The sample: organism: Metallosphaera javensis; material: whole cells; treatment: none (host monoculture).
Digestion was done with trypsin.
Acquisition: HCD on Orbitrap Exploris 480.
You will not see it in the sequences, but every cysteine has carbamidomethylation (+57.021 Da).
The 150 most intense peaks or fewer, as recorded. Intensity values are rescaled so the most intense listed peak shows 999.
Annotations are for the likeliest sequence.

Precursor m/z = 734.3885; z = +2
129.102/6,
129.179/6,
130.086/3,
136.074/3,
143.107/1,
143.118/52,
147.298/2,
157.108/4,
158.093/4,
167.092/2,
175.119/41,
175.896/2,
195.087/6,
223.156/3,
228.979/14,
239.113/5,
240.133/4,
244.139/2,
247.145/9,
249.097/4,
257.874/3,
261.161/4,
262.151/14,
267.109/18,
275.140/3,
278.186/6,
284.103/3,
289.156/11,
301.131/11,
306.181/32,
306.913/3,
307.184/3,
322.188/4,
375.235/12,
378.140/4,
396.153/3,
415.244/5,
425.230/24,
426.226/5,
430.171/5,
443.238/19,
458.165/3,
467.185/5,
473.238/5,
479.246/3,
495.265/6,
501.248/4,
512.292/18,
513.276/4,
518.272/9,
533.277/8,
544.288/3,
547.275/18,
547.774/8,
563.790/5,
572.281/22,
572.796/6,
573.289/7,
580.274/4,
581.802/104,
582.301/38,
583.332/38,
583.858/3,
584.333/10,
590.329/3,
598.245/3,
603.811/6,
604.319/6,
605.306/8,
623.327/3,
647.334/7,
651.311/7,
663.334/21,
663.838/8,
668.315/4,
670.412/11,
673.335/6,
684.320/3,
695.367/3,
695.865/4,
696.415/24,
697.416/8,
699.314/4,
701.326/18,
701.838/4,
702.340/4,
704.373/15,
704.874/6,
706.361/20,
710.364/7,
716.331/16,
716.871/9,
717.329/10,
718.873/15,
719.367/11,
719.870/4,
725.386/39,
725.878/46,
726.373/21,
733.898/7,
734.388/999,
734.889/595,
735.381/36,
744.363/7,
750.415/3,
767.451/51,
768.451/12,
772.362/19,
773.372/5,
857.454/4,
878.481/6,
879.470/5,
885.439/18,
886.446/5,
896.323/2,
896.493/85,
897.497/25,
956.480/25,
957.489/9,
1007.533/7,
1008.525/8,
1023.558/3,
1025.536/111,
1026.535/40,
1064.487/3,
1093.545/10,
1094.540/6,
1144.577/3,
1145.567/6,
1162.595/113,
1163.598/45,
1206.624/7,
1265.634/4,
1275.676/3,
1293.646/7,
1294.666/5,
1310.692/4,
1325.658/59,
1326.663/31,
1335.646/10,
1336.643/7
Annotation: 136.07 is Imm-Y, 157.11 is y1-H2O, 158.09 is y1-NH3, 175.12 is y1, 239.11 is HE-CO internal, 244.14 is y2-H2O, 249.10 is HE-H2O internal, 262.15 is y2, 267.11 is HE internal, 278.19 is a2, 289.16 is b2-NH3, 301.13 is YH internal, 306.18 is b2, 307.18 is b2 isotope, 322.19 is LAH internal, 375.24 is y3, 378.14 is HEE-H2O internal, 396.15 is HEE internal, 415.24 is a3, 425.23 is b3-H2O, 430.17 is YHE internal, 443.24 is b3, 467.19 is HEEA internal, 495.27 is y4-NH3, 512.29 is y4, 513.28 is y9^2+, 544.29 is a4, 547.28 is b9^2+, 547.77 is b9^2+ isotope, 572.28 is b4, 572.80 is y10-H2O^2+, 573.29 is b4 isotope, 581.80 is y10^2+, 582.30 is y10^2+ isotope, 583.33 is y5, 584.33 is y5 isotope, 603.81 is b10^2+, 647.33 is b11^2+, 663.33 is y11^2+, 663.84 is y11^2+ isotope, 696.42 is y6, 697.42 is y6 isotope, 701.33 is b5, 725.39 is p-H2O^2+, 725.88 is p-NH3^2+, 734.39 is p^2+, 734.89 is p^2+ isotope, 744.36 is a6, 767.45 is y7, 768.45 is y7 isotope, 772.36 is b6, 773.37 is b6 isotope, 857.45 is a7, 878.48 is y8-H2O, 879.47 is y8-NH3, 885.44 is b7, 886.45 is b7 isotope, 896.49 is y8, 897.50 is y8 isotope, 956.48 is b8, 957.49 is b8 isotope, 1007.53 is y9-H2O, 1025.54 is y9, 1026.54 is y9 isotope, 1093.55 is b9, 1094.54 is b9 isotope, 1144.58 is y10-H2O, 1145.57 is y10-NH3, 1162.60 is y10, 1163.60 is y10 isotope, 1206.62 is b10, 1293.65 is b11, 1325.66 is y11, 1326.66 is y11 isotope
Peptide candidates:
1. K[+14.0157]YHEEALAHLSR: 90%
PTMs: methylation on K1 | Molecular formula: C65H102N20O19 | Precursor mass error: -0.4 ppm | Share of listed intensity explained: 86% | Bond coverage: 11 of 11 | Observed mass: 1466.762 Da | Residues whose order the peaks leave open: none